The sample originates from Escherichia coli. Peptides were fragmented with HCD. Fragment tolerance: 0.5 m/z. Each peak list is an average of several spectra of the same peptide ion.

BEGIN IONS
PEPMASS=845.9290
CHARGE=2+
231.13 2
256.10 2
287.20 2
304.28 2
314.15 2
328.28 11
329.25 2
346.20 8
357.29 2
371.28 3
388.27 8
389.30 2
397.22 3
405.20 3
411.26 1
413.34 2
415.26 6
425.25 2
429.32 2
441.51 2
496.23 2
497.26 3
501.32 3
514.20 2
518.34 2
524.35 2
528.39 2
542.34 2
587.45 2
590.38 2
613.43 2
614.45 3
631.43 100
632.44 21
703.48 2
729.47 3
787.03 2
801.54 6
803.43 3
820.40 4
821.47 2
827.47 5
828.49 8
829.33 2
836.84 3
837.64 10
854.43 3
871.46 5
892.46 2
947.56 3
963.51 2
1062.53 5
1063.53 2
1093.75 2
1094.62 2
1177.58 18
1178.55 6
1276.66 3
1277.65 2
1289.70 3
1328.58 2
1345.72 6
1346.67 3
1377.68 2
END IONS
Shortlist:
* RELGSVNDFIVDGNR - 60%
Fragment assignments:
328.28 y3-H2O
346.20 y3
371.28 a3
614.45 a6
703.48 y13++
803.43 y7-NH3
820.40 y7
821.47 y7 13C
854.43 b8-NH3
871.46 b8
1345.72 b12
1346.67 b12 13C